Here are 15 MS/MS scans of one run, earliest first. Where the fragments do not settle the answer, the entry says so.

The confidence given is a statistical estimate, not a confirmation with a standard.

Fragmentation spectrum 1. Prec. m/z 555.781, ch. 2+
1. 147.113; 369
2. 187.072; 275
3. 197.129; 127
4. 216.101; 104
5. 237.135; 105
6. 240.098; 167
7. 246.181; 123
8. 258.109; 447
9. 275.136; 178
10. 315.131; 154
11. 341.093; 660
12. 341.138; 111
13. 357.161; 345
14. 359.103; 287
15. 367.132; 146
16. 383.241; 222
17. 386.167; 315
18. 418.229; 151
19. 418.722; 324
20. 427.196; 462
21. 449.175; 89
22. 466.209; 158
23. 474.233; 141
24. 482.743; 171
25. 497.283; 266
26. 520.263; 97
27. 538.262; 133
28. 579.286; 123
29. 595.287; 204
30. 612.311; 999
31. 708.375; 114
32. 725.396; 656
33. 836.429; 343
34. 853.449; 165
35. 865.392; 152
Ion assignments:
y1	147.113
y2	246.181
y3	383.241
y4	497.283
y5	612.311
y6	725.396
y7	853.449
y9++	520.263
b3	258.109
b4	386.167
b8	865.392
y5-NH3	595.287
y6-NH3	708.375
y7-NH3	836.429
y7-NH3++	418.722
y8-H2O++	482.743
b3-H2O	240.098
int. GE	187.072
int. HV	237.135
int. GEQ	315.131
Hits:
  AGEQIN[Deamidated]NHVK: 0.90
  AGEQINN[Deamidated]HVK: 0.05
Positional isomers that this scan does not fully resolve.
Calculated monoisotopic mass: 1109.5465 Da

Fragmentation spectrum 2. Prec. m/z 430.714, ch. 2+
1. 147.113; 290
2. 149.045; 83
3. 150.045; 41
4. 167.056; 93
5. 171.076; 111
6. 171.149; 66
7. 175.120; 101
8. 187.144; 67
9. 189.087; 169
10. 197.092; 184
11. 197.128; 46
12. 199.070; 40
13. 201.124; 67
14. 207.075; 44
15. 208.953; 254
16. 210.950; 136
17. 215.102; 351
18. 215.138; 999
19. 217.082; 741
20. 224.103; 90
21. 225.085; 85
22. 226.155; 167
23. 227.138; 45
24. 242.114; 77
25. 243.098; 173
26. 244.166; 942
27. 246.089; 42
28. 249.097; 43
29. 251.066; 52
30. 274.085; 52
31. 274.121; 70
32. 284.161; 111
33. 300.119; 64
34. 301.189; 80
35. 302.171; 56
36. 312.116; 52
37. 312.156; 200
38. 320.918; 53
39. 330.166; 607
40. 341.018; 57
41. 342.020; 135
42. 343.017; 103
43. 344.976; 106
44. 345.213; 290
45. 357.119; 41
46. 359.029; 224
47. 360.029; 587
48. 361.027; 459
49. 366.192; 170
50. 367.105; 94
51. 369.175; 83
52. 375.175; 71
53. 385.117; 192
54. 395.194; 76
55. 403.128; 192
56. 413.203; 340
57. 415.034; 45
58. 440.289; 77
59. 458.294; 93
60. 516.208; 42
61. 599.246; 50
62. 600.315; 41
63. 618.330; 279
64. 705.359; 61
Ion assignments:
y1	147.113
y2	244.166
y3	345.213
y4	458.294
y5	618.330
y6	705.359
b2	243.098
b3	403.128
b4	516.208
y2-H2O	226.155
y2-NH3	227.138
y4-H2O	440.289
y5-H2O	600.315
b2-H2O	225.085
b3-H2O	385.117
b5-H2O	599.246
a2	215.102
Hits:
  [Delta:H(2)C(2)]-ESC[Carbamidomethyl]LTPK: 0.90
Calculated monoisotopic mass: 859.4110 Da

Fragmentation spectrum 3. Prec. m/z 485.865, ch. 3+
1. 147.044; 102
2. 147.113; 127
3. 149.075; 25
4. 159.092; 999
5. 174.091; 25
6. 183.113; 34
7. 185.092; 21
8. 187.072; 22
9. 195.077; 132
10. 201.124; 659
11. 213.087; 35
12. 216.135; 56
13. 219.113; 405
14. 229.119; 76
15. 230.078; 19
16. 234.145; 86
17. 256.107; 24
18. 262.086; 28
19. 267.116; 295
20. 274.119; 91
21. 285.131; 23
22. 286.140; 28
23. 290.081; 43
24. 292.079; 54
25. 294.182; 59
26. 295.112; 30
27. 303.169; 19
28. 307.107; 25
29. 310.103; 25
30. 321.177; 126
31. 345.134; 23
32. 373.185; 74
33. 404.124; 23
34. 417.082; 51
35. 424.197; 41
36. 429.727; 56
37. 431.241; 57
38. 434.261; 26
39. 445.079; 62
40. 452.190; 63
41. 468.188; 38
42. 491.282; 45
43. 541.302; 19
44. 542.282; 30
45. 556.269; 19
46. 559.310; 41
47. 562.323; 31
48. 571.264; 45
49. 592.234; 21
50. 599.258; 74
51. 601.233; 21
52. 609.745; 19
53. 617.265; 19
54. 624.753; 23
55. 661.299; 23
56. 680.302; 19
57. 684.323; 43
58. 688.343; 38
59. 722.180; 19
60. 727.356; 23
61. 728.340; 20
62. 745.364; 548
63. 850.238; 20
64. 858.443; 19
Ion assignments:
y1	147.113
y2	234.145
y3	321.177
y4	434.261
b2	295.112
b5	722.180
b6	850.238
y2-H2O	216.135
y3-H2O	303.169
a2	267.116
Hits:
  YMC[Carbamidomethyl]ENQATISSK, carrying an aluminium ion in place of three protons (+23.958 Da) at an undetermined site: 0.40

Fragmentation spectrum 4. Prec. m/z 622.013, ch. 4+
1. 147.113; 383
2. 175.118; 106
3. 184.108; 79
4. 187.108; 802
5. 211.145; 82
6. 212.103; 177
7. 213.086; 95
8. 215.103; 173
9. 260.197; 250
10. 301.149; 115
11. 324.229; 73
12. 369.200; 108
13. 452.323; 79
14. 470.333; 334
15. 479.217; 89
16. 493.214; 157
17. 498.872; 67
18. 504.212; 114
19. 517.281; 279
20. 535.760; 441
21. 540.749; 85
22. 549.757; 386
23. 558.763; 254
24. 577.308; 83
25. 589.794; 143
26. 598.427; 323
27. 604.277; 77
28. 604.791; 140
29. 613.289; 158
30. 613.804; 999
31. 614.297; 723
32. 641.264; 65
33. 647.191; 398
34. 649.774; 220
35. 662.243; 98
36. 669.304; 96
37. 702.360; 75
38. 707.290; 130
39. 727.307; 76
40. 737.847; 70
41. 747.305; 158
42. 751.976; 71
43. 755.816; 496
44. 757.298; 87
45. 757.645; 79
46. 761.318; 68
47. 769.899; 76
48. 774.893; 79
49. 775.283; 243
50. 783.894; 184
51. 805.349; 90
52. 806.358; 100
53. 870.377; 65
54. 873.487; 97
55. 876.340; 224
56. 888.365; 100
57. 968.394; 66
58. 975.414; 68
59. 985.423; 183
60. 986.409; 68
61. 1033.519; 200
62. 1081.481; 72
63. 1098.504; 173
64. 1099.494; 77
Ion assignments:
y1	175.118
y2	369.200
y5	669.304
y6	806.358
y10++	649.774
y11++	707.290
y12++	755.816
y12+++	504.212
y13++	805.349
y18+++	757.645
b2	215.103
b6	747.305
b7	876.340
b8	975.414
y10-NH3++	641.264
a2	187.108
Hits:
  DVDEC[Carbamidomethyl]KEVPDAC[Carbamidomethyl]FNHNGEH[Carbamidomethyl]R: 0.70

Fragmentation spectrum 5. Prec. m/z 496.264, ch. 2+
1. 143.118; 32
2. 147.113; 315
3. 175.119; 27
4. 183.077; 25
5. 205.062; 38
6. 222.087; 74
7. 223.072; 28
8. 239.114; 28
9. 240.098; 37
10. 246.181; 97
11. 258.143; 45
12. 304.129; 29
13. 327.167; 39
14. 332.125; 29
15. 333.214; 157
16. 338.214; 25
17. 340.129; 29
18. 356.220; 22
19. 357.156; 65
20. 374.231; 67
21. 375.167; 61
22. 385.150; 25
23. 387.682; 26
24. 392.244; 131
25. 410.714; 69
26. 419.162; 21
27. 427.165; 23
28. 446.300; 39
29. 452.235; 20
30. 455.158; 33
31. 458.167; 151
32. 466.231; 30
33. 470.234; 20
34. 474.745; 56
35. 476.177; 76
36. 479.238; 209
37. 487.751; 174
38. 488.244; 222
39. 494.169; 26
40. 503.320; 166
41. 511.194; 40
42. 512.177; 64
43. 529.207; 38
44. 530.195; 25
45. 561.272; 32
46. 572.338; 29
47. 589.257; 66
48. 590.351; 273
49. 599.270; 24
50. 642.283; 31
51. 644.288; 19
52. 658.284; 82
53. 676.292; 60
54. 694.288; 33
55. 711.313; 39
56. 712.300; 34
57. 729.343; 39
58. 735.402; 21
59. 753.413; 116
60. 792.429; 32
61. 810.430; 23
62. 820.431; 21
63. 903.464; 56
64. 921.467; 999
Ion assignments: no ion series assigned
Hits: no confident match

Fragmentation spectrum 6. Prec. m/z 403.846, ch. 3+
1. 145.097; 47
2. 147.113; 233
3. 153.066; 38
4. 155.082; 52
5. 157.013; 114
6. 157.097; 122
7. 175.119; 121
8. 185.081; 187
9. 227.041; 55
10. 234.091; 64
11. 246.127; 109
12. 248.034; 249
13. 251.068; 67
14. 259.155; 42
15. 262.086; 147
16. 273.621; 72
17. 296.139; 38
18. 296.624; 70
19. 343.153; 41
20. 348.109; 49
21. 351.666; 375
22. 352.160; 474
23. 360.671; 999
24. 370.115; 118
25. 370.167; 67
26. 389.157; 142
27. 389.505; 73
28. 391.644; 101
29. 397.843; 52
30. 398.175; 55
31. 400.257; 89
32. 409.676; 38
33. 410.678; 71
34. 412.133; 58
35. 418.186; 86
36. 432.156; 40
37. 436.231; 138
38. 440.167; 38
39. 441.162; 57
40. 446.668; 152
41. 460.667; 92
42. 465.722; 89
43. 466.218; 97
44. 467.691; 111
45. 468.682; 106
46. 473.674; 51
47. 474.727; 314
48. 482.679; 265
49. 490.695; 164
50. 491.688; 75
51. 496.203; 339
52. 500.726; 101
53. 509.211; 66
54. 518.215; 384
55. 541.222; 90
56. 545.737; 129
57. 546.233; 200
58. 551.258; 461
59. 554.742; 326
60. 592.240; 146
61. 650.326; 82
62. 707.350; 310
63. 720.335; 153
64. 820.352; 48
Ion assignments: no ion series assigned
Hits: none found

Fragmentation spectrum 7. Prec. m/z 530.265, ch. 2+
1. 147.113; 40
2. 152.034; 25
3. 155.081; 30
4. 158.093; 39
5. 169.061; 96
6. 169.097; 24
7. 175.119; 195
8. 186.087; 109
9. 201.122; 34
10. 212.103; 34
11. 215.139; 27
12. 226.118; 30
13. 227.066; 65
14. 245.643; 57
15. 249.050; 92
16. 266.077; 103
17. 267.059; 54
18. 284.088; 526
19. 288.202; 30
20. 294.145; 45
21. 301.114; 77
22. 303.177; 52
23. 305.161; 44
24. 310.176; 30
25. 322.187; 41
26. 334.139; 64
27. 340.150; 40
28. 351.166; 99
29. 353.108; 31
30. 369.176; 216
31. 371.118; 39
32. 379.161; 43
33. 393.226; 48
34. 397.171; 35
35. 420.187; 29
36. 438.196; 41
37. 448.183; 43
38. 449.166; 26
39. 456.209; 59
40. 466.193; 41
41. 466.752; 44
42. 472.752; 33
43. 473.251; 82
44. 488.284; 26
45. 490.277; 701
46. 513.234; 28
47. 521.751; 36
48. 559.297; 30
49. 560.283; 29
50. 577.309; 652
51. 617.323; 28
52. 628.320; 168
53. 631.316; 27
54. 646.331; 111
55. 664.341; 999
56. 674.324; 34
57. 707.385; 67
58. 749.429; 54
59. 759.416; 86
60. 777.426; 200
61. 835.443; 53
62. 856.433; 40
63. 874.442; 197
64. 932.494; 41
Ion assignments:
y1	175.119
y2	322.187
y3	393.226
y4	490.277
y5	577.309
y6	664.341
y7	777.426
y8	874.442
b2	186.087
y2-NH3	305.161
y4-NH3	473.251
y5-H2O	559.297
y5-NH3	560.283
y6-H2O	646.331
y7-H2O	759.416
y8-H2O	856.433
b2-NH3	169.061
b3-NH3	266.077
b4-NH3	379.161
b5-NH3	466.193
a2	158.093
precursor-NH3++	521.751
int. PA	169.097
int. LS	201.122
Hits:
  GQD[Dehydrated]LSSPAFR: 0.90
Calculated monoisotopic mass: 1058.5145 Da

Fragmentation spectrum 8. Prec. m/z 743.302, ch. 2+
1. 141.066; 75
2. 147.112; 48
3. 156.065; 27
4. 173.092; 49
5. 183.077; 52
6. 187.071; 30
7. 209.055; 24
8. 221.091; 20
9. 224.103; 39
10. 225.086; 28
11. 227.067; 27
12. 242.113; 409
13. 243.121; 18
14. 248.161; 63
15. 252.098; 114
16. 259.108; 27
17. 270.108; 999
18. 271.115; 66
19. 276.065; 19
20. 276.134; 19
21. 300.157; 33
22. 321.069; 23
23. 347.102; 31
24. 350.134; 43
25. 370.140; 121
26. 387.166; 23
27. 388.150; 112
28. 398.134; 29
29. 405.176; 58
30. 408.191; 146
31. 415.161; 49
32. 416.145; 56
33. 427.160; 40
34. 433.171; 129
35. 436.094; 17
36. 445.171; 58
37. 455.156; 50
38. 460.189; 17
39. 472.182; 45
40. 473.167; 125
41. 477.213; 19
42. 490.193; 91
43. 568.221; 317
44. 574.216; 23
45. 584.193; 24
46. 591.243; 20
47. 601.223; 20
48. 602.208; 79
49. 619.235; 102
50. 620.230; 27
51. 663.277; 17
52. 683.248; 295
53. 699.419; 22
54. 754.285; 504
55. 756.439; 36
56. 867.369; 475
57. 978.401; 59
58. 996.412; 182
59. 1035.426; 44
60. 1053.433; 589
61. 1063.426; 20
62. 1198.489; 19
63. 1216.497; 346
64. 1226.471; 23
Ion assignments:
y1	147.112
y2	248.161
y3	408.191
y4	568.221
y5	683.248
y6	754.285
y7	867.369
y8	996.412
y9	1053.433
y10	1216.497
b1	156.065
b2	270.108
b3	433.171
b4	490.193
b5	619.235
y8-H2O	978.401
y9-H2O	1035.426
y10-H2O	1198.489
b2-H2O	252.098
b3-H2O	415.161
b3-NH3	416.145
b4-H2O	472.182
b4-NH3	473.167
b5-H2O	601.223
b5-NH3	602.208
a2	242.113
a3	405.176
a5	591.243
int. GE	187.071
int. YG	221.091
int. DC[Carbamidomethyl]	276.065
int. GEL	300.157
int. C[Carbamidomethyl]C[Carbamidomethyl]	321.069
int. ADC[Carbamidomethyl]	347.102
int. YGE	350.134
int. DC[Carbamidomethyl]C[Carbamidomethyl]	436.094
int. LADC[Carbamidomethyl]	460.189
Hits:
  [Delta:H(2)C(2)]-ENYGELADC[Carbamidomethyl]C[Carbamidomethyl]TK: 0.80

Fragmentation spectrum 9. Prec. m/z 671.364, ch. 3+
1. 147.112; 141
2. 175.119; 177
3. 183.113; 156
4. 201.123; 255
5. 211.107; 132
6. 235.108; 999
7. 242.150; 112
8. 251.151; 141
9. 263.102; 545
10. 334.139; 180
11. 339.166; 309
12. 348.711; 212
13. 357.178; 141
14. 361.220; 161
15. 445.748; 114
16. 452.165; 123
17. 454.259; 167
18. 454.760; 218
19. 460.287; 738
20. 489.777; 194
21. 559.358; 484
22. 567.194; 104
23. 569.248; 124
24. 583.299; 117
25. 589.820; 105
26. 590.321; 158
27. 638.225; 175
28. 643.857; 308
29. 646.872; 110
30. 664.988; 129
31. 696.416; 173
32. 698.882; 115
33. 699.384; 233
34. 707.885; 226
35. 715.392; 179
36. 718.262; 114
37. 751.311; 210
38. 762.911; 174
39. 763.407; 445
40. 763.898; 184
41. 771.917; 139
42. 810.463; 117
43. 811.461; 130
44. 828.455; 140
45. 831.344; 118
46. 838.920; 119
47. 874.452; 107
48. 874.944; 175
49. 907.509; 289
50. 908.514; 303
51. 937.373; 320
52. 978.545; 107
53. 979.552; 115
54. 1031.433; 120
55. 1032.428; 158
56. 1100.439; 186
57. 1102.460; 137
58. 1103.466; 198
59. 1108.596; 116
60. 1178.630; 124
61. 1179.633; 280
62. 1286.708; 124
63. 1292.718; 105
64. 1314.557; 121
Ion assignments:
y1	147.112
y13	1286.708
y13++	643.857
y14++	707.885
y15++	771.917
y16++	828.455
b3	357.178
y7-H2O	696.416
y7-H2O++	348.711
y14-H2O++	698.882
y14-NH3++	699.384
y15-H2O++	762.911
y15-NH3++	763.407
b2-H2O	211.107
b3-H2O	339.166
b17-H2O++	874.944
a2	201.123
Hits:
  Q[Deamidated]VQLQQSGSELVRPGASVK: 0.80

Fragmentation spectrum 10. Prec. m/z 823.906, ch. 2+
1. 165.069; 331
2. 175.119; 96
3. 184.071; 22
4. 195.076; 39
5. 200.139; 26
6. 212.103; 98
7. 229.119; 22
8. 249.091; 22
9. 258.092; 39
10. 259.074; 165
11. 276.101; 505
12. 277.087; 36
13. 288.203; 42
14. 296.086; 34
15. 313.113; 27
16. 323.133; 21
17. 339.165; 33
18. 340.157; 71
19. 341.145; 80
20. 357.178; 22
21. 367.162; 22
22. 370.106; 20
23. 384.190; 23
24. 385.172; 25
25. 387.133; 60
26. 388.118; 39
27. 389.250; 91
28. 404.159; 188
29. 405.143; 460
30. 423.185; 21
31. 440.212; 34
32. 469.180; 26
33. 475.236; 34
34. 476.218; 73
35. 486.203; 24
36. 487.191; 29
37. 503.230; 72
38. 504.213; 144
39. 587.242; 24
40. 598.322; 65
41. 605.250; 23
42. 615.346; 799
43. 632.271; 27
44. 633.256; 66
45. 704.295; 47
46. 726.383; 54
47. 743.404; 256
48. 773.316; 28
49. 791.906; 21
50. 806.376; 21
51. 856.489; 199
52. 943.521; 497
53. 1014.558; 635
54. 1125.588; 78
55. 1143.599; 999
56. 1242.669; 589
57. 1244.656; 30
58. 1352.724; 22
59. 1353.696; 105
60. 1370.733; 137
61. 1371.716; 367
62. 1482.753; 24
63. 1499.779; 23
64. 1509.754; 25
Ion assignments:
y1	175.119
y2	288.203
y3	389.250
y5	615.346
y6	743.404
y7	856.489
y8	943.521
y9	1014.558
y10	1143.599
y11	1242.669
y12	1371.716
y13	1499.779
b2	276.101
b3	405.143
b4	504.213
b5	633.256
b6	704.295
y5-NH3	598.322
y6-NH3	726.383
y10-H2O	1125.588
y12-H2O	1353.696
y13-NH3	1482.753
b2-CH4SO	212.103
b2-H2O	258.092
b2-NH3	259.074
b3-CH4SO	341.145
b3-H2O	387.133
b3-NH3	388.118
b4-CH4SO	440.212
b4-H2O	486.203
b4-NH3	487.191
b7-H2O	773.316
a4	476.218
precursor-CH4SO++	791.906
int. Q[Deamidated]V	229.119
int. QQ[Deamidated]V	357.178
Hits:
  M[Oxidation]QQ[Deamidated]VEASLQPETLR: 0.99
Calculated monoisotopic mass: 1645.7981 Da

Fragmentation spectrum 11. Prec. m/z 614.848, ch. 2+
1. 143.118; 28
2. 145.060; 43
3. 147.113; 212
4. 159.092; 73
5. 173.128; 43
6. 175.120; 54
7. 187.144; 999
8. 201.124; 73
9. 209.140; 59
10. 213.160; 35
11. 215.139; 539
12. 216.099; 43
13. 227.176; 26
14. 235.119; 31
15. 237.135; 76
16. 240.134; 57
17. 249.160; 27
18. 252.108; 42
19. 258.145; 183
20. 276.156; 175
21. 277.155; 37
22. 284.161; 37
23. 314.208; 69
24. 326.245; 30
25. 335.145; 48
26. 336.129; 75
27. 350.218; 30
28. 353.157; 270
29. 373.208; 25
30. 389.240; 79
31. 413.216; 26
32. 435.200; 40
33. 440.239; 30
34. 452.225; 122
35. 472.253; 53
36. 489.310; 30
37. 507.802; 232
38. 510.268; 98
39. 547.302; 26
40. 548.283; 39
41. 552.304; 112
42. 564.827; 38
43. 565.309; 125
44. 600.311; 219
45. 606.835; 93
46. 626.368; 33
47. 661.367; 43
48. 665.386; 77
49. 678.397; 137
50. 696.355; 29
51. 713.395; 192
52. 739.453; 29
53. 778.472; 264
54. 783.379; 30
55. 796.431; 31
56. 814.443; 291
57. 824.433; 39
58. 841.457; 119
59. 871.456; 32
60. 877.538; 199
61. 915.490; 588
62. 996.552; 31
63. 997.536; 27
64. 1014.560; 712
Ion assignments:
y1	175.120
y4	472.253
y5	600.311
y6	713.395
y7	814.443
y8	915.490
y9	1014.560
b2	215.139
b3	314.208
y7-H2O	796.431
y9-H2O	996.552
y9-NH3	997.536
a2	187.144
int. VT-CO	173.128
int. VT	201.124
int. IV	213.160
Hits:
  TIVTTLQD[Dehydrated]SIR: 0.50
  TIVTTLQDS[Dehydrated]IR: 0.40
Positional isomers that this scan does not fully resolve.

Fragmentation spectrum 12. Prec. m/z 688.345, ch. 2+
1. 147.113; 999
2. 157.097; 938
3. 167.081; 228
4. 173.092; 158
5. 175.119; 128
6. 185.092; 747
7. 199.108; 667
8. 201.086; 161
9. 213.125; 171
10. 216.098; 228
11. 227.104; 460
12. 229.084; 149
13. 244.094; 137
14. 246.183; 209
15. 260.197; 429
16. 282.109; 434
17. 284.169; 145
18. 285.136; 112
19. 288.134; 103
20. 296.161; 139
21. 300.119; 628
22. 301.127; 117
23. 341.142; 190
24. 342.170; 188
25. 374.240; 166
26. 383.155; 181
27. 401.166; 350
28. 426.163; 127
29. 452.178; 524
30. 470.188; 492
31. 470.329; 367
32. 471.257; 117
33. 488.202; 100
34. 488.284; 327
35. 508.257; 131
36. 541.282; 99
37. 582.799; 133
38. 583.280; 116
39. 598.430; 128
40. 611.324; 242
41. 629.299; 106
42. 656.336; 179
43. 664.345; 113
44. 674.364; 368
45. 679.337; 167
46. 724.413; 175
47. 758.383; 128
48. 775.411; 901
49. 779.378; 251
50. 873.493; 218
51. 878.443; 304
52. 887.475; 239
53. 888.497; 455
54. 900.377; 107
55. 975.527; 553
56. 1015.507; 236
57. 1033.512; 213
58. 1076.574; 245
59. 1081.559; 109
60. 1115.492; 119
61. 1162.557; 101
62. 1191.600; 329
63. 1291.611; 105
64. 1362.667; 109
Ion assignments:
y1	147.113
y2	260.197
y3	374.240
y4	488.284
y5	674.364
y6	775.411
y7	888.497
y8	975.527
y9	1076.574
y10	1191.600
b2	185.092
b3	300.119
b4	401.166
b5	488.202
y4-NH3	471.257
y6-NH3	758.383
b2-H2O	167.081
b3-H2O	282.109
b4-H2O	383.155
b5-H2O	470.188
a2	157.097
precursor-H2O++	679.337
int. TW	288.134
Hits:
  [Delta:H(2)C(2)]-ASDTSITWNNLK: 0.90
Calculated monoisotopic mass: 1374.6779 Da

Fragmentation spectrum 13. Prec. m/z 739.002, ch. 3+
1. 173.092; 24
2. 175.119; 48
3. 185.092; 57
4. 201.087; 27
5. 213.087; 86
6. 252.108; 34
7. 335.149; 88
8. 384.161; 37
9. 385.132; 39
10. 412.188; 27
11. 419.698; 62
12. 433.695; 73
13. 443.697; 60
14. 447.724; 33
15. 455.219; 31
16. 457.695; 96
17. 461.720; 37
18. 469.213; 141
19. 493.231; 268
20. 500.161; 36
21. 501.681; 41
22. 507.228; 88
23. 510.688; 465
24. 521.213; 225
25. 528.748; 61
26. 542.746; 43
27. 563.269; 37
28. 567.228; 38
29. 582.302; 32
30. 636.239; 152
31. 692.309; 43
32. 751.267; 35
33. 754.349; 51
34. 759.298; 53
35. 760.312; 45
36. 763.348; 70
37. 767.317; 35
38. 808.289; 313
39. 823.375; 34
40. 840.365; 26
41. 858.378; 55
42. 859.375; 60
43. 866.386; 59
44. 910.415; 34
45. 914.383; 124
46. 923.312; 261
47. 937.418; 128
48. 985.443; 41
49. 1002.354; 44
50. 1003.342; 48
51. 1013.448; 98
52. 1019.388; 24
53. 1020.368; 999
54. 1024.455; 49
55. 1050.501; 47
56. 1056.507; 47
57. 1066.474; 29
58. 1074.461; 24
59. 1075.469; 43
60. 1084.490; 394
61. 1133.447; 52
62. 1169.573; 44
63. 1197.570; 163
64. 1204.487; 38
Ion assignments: no ion series assigned
Hits: unidentified

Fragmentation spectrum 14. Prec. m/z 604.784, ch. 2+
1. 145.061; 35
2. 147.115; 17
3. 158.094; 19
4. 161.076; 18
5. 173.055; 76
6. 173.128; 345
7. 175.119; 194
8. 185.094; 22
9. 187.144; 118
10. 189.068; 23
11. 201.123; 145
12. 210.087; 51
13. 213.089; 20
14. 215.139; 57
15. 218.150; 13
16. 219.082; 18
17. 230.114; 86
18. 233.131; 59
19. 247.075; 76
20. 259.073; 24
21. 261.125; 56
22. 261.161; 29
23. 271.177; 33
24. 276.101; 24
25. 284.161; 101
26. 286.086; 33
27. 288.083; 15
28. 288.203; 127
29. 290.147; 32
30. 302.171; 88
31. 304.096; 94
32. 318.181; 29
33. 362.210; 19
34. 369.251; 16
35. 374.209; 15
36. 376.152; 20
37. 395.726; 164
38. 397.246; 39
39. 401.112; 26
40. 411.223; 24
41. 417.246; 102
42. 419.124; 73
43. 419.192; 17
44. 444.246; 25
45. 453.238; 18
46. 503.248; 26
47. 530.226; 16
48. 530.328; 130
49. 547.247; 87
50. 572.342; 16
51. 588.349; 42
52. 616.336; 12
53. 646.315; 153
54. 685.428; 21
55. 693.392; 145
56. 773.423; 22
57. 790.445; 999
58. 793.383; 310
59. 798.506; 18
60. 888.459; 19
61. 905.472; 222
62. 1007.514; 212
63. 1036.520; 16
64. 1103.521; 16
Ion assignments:
y1	175.119
y2	288.203
y3	417.246
y4	530.328
y5	693.392
y6	790.445
y6++	395.726
y7	905.472
y7++	453.238
y8	1036.520
b2	173.055
b3	304.096
b4	419.124
y1-NH3	158.094
y2-NH3	271.177
y6-NH3	773.423
b3-H2O	286.086
b4-H2O	401.112
a2	145.061
a3	276.101
int. DP-CO	185.094
int. GM	189.068
int. DP	213.089
int. MD-CO	219.082
int. PY-CO	233.131
int. MD	247.075
int. PY	261.125
int. PYI	374.209
int. DPY	376.152
int. PYIE	503.248
int. PYIEL	616.336
Hits:
  DGMDPYIELR: 0.99
Calculated monoisotopic mass: 1207.5543 Da

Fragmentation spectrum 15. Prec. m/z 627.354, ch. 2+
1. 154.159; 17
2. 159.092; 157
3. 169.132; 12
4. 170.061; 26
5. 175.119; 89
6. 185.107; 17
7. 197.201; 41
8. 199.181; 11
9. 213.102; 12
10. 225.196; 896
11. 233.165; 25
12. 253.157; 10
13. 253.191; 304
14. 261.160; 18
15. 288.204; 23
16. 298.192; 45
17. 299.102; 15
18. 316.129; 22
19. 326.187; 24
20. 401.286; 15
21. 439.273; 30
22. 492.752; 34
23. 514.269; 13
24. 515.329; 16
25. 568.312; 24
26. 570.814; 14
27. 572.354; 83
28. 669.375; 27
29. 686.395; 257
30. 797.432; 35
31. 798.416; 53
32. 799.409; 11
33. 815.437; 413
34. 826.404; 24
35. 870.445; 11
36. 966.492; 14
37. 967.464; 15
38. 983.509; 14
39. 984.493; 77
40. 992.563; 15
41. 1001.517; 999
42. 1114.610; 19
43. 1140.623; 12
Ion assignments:
y1	175.119
y2	288.204
y3	401.286
y4	515.329
y5	572.354
y6	686.395
y7	815.437
y8	1001.517
y9	1114.610
b2	253.191
b3	439.273
b4	568.312
b8	966.492
y6-NH3	669.375
y7-H2O	797.432
y7-NH3	798.416
y8-H2O	983.509
y8-NH3	984.493
y8-NH3++	492.752
a2	225.196
int. WE	316.129
imm. W	159.092
Hits:
  [Delta:H(2)C(2)]-LLWENGNLLR: 0.55

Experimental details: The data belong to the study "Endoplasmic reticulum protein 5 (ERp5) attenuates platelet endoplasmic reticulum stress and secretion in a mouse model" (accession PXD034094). The sample was prepared from Mus musculus. The study asks how loss of the intracellular protein disulphide isomerase ERp5 (Pdia6) affects platelet ER stress and secretion, using mice with a platelet-specific ERp5 knockout (Pf4Cre+/ERp5fl/fl) and wild-type controls. Platelet lysates and thrombin-activated releasates were profiled by label-free proteomics. Sample conditions: genotype: wild type; material: platelet releasate; treatment: thrombin 0.5 U/ml; time: 5 min; sex: male. The proteins had been digested by trypsin. The spectra come from Q Exactive HF, and fragmentation was by HCD.